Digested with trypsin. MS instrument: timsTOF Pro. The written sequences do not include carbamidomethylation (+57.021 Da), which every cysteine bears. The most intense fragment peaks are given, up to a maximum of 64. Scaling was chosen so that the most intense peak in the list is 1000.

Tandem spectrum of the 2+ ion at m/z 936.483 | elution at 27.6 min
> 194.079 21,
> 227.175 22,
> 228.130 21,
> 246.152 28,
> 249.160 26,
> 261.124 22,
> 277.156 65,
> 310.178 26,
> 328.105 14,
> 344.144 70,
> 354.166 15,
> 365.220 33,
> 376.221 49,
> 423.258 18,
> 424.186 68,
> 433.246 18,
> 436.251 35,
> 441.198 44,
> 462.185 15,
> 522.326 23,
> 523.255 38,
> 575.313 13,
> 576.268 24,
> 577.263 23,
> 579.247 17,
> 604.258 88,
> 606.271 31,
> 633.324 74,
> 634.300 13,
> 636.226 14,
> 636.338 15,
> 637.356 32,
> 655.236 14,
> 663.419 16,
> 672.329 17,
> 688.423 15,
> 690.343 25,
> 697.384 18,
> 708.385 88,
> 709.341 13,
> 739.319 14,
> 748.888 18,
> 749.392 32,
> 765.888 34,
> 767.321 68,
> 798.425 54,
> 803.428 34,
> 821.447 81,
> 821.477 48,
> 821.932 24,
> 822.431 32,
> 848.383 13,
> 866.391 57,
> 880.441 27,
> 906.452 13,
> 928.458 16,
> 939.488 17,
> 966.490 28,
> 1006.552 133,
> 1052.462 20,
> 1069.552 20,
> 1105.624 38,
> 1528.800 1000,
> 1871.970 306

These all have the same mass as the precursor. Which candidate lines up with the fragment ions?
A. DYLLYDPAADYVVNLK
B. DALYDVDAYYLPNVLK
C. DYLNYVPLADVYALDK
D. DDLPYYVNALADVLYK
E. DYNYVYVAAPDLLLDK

Answer: D

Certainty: 0.90
Fragment ions: 310.178 = y_2, 423.258 = y_3, 522.326 = y_4, 637.356 = y_5, 708.385 = y_6, 821.477 = y_7, 1006.552 = y_9, 1105.624 = y_10, 1528.800 = y_13, 821.447 = y_14 2+, 344.144 = b_3, 441.198 = b_4, 604.258 = b_5, 767.321 = b_6, 866.391 = b_7, 848.383 = b_7-H2O, 576.268 = a_5, 249.160 = int. LY-CO, 261.124 = int. PY, 277.156 = int. LY, 376.221 = int. VLY, 424.186 = int. PYY, 523.255 = int. PYYV